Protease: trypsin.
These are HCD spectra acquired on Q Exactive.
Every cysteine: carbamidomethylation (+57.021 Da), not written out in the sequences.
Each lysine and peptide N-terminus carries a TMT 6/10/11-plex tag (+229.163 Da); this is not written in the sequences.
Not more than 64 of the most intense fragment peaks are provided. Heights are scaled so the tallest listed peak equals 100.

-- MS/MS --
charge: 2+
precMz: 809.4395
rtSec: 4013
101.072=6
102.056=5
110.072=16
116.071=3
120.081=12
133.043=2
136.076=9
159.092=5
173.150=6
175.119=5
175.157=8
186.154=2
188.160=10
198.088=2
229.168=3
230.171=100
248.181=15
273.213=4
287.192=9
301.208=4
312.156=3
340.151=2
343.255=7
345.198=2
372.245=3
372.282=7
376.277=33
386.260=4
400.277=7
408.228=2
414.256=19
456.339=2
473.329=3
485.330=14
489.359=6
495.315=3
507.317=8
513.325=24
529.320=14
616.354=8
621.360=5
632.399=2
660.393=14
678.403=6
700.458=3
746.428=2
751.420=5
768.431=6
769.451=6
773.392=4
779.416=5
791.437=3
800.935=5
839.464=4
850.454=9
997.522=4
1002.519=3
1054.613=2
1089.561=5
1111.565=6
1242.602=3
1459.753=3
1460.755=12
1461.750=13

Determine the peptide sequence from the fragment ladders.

Neutral precursor mass: 1616.864 Da, from m/z 809.4395 at charge 2+.

y ladder, read from the C-terminal end, beginning with water plus a proton (19.018):
y1 376.277: +357.259 = K(+229.16)
y2 507.317: +131.040 = M
y3 621.360: +114.043 = N
y4 768.431: +147.071 = F
y5 839.464: +71.033 = A
y7 1089.561: +250.097 = a gap that may be S + Y (this step gives no order)
Step from the final y ion to the whole peptide (MH+): 528.31 = a gap that may be L/I + W, after taking off the terminal +229.16 (this step gives no order)

Start at 1.007 (a proton) and follow the b series from the N-terminus:
b1 287.192: +286.185 = G with the terminal +229.16
b2 400.277: +113.085 = L/I
b3 529.320: +129.043 = E
b4 616.354: +87.034 = S
b5 779.416: +163.062 = Y
b6 850.454: +71.038 = A
b7 997.522: +147.068 = F
b8 1111.565: +114.043 = N
b9 1242.602: +131.037 = M
Final b -> MH+ less water: 357.26 = K(+229.16)

Match = GLESYAFNMK, mass (calc.) = 1616.864 Da. Telling L from I takes more than these masses.

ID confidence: 99%
Identified fragments: 376.277 y_1+, 507.317 y_2+, 621.360 y_3+, 768.431 y_4+, 839.464 y_5+, 1089.561 y_7+, 287.192 b_1+, 400.277 b_2+, 529.320 b_3+, 616.354 b_4+, 779.416 b_5+, 850.454 b_6+, 997.522 b_7+, 1111.565 b_8+, 1242.602 b_9+, 372.282 a_2+, 751.420 a_5+, 800.935 parent-NH3++, 102.056 imm. E, 120.081 imm. F, 136.076 imm. Y, 230.171 cleaved tag